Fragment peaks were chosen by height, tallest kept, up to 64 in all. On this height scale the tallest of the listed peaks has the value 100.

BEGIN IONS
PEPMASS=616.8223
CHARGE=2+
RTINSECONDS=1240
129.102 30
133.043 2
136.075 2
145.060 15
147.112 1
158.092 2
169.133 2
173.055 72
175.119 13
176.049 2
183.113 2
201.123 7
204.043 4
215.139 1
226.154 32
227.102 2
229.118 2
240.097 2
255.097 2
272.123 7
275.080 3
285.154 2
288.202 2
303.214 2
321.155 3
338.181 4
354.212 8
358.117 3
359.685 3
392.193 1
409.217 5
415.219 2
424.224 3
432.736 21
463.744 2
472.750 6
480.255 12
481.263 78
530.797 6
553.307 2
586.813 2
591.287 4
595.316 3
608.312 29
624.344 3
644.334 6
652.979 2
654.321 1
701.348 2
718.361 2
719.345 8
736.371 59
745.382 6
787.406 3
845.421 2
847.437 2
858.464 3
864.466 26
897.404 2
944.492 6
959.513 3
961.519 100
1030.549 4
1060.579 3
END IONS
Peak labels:
175.12	y1 +R
338.18	y2 +Y
409.22	y3 +A
480.26	y4 +A
608.31	y5 +Q
736.37	y6 +Q
864.47	y7 +K
432.74	y7^2
961.52	y8 +P
481.26	y8^2
1060.58	y9 +V
530.80	y9^2
173.06	b1 +[Carbamyl]-E
272.12	b2 +V
158.09	y1-NH3
321.16	y2-NH3
392.19	y3-NH3
591.29	y5-NH3
719.35	y6-NH3
847.44	y7-NH3
424.22	y7-NH3^2
944.49	y8-NH3
472.75	y8-NH3^2
145.06	a1
226.15	PK internal
354.21	PKQ internal
553.31	PKQQA internal
624.34	PKQQAA internal
136.08	immonium Y
Peptide: [Carbamyl]-EVPKQQAAYR, 0.99
PTMs: carbamylation on the N-terminus | Molecular formula: C53H85N17O17 | Precursor mass error: -0.7 ppm | Intensity explained: 82% | Bond coverage: 9 of 9 | Source protein: Protein RCC2 (RCC2, Q9P258) | Organism: Homo sapiens | Measured neutral mass: 1231.630 Da | Stretches of unproven order: none

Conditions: The sample derives from Homo sapiens. Conditions of this sample: clinical group: histologically normal; time: fetal; material: testis; extract: basic reversed-phase peptide fractionation; method: basic reversed-phase fractionation, LTQ Orbitrap Elite; fraction: 03. Proteolytic enzyme: trypsin. The fragmentation method was HCD.